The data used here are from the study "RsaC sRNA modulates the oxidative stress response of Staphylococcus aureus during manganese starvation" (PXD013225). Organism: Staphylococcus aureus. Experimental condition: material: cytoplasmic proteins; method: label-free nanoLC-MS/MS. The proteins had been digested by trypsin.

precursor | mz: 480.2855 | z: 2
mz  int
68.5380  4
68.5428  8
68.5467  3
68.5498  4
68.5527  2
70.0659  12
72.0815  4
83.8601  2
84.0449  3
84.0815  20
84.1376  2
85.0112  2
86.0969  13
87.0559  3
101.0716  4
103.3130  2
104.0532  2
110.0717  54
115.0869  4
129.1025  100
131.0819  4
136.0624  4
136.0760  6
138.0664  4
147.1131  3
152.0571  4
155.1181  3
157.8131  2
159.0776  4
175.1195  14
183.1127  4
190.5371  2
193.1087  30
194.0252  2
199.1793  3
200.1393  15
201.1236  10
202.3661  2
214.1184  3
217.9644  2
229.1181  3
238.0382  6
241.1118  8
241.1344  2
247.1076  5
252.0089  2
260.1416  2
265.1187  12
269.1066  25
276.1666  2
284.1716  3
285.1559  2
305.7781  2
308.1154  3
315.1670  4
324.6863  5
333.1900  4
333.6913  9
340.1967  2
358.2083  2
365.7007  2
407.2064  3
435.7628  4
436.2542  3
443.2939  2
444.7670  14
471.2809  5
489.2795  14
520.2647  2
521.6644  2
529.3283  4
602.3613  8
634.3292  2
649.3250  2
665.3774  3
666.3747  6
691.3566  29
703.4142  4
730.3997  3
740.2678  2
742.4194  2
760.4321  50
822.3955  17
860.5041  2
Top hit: AKGTIGSGLR
How sure: high
Competing matches: none
PTMs: none
Chemical formula: C40H74N14O13
Theoretical neutral mass: 958.5560 Da
Precursor mass error: +0.5 ppm
Share of listed intensity explained: 27%
Cleavages seen: 6 of 9
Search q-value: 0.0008
Source protein: Uncharacterized leukocidin-like protein 1 (SAV2004, Q99SN8)
Residues: 86-95
Taxon: Staphylococcus aureus
Residues whose order the peaks leave open: G6-L9
Fragment annotation: 175.1195 -> y1, 489.2795 -> y5, 602.3613 -> y6, 703.4142 -> y7, 760.4321 -> y8, 444.7670 -> y9 2+, 200.1393 -> b2, 358.2083 -> b4, 742.4194 -> y8-H2O, 435.7628 -> y9-H2O 2+, 436.2542 -> y9-NH3 2+, 183.1127 -> b2-NH3, 340.1967 -> b4-H2O, 471.2809 -> p-H2O 2+, 315.1670 -> int. IGSG, 84.0815 -> imm. K-NH3, 86.0969 -> imm. L/I